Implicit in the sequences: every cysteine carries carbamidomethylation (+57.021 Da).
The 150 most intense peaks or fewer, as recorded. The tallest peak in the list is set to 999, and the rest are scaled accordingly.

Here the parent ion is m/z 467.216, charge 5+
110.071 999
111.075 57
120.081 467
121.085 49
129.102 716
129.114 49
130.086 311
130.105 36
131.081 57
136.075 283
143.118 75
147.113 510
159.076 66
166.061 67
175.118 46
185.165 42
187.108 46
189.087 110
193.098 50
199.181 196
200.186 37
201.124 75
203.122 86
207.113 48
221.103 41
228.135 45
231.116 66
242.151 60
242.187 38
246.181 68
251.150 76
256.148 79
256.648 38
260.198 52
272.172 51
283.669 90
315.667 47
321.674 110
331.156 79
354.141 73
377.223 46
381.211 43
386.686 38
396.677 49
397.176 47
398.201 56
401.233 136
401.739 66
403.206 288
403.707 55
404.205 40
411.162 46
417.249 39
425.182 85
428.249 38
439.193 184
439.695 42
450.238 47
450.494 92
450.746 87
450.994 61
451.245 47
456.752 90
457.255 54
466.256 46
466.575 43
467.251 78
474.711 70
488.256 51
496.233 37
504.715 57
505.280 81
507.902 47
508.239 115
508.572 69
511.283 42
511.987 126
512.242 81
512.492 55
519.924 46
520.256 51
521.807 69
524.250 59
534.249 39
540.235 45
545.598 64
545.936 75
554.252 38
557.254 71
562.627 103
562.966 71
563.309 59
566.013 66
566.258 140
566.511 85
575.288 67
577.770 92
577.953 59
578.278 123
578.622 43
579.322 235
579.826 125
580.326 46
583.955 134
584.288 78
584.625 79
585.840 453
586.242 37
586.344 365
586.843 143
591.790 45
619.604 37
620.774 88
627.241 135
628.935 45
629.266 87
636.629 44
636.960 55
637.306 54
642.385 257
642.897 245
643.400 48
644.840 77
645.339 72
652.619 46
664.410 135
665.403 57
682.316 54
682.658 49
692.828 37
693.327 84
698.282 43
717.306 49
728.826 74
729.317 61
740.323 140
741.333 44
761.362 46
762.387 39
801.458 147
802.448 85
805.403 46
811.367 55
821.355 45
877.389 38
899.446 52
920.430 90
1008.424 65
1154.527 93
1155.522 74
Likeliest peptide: ASEHASDIHMVSFDYHQMVK (firm, 99%)
Modified residues: none
Calculated mass: 2331.0412 Da
Matched intensity: 39%
Bond coverage: 16 of 19
Source protein: Synaptojanin-1 (Synj1, Q8CHC4)
Residues: 321-340
Taxon: Mus musculus
Peak labels: 110.07 -> immonium H | 111.08 -> immonium H iso1 | 120.08 -> immonium F | 121.09 -> immonium F iso1 | 129.10 -> y1-H2O | 130.09 -> y1-NH3 | 130.11 -> y1-H2O iso1 | 131.08 -> a2 | 136.08 -> immonium Y | 147.11 -> y1 | 159.08 -> b2 | 246.18 -> y2 | 321.67 -> y5^2 | 354.14 -> internal-SEH | 377.22 -> y3 | 403.21 -> y6^2 | 403.71 -> y6^2 iso1 | 404.21 -> y6^2 iso2 | 411.16 -> internal-HASD | 425.18 -> b4 | 474.71 -> b9^2 | 488.26 -> y4-NH3 | 496.23 -> internal-HQMV | 505.28 -> y4 | 507.90 -> y12^3 | 534.25 -> y8^2 | 540.24 -> b10^2 | 545.60 -> y13^3 | 545.94 -> y13^3 iso1 | 577.77 -> y9^2 | 636.63 -> y16^3 | 636.96 -> y16^3 iso1 | 652.62 -> b17^3 | 682.32 -> y17^3 | 692.83 -> y11^2 | 698.28 -> b7 | 729.32 -> b19^3 | 761.36 -> y12^2 | 805.40 -> y6 | 811.37 -> b8 | 920.43 -> y7 | 1154.53 -> y9 | 1155.52 -> y9 iso1
Looks chimeric with: LKGEM[Oxidation]MDLQHGSLFLK, charge 4, m/z 466.49; its peaks: 242.19 -> b2 | 260.20 -> y2 | 428.25 -> b4 | 575.29 -> b5 | 801.46 -> y7 | 821.36 -> b7

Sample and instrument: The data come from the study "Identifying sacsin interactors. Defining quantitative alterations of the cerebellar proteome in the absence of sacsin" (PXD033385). Species listed for the study: Homo sapiens and Mus musculus. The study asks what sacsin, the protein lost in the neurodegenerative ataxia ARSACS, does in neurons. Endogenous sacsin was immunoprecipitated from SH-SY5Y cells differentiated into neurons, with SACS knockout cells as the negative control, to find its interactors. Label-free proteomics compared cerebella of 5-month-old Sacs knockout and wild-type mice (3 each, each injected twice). The sample: strain: C57BL/6; material: cerebellum; genotype: wild type; extract: whole tissue lysate (8 M urea); method: Orbitrap Exploris 480. Proteins were proteolysed with trypsin. Fragmentation technique: HCD.